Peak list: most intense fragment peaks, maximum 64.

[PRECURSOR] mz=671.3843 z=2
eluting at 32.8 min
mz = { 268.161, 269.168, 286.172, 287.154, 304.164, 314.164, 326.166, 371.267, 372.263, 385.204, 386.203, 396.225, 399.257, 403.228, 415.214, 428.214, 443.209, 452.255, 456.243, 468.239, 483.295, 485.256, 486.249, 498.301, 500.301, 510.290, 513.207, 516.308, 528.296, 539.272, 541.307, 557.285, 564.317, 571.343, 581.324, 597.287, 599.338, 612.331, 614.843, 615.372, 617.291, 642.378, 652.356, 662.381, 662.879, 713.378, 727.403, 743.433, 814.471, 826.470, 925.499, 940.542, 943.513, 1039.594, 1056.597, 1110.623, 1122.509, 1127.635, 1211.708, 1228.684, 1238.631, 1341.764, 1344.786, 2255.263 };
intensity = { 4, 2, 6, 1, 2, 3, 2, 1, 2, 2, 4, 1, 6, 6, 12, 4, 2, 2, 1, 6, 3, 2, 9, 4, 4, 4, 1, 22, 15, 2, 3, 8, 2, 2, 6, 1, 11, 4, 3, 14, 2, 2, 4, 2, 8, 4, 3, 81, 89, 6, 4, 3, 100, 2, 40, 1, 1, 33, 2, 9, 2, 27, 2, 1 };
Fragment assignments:
943.51 y9
814.47 y8
743.43 y7
1056.60 y10
1127.64 y11
1341.76 prec
516.31 y4
528.30 b5
615.37 y5
415.21 internal TALE
599.34 b6
1228.68 y12
662.88 prec-NH3(2+)
403.23 y3
399.26 b4
826.47 b9
581.32 b6-H2O
286.17 b3
268.16 b3-H2O
500.30 a5
925.50 y9-H2O
498.30 y4-H2O
652.36 b7-H2O
386.20 y3-NH3
510.29 b5-H2O
727.40 b8
614.84 y12(2+)
662.38 prec-H2O(2+)
564.32 y11(2+)
385.20 internal ALEA
571.34 a6
304.16 y2
1110.62 y11-NH3
Leading candidate: ITALEAAGVIVER (very high, 99%)
Chemical formula: C59H104N16O19
Theoretical neutral mass: 1340.7664 Da
Precursor mass error: -9.2 ppm
Bond coverage: 10 of 12
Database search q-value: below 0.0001
Protein: Succinate--CoA ligase [ADP-forming] subunit alpha, mitochondrial (PDIGIT_LOCUS7086, A0A9W4UGU1)
Taxon: Periconia digitata
Neutral mass: 1340.754 Da

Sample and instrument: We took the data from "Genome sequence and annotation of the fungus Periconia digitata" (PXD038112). Biological source: Periconia digitata. Sample conditions: strain: Y3 (CNCM I-4278); material: mycelium. Cleaved with trypsin. Which instrument? timsTOF Pro.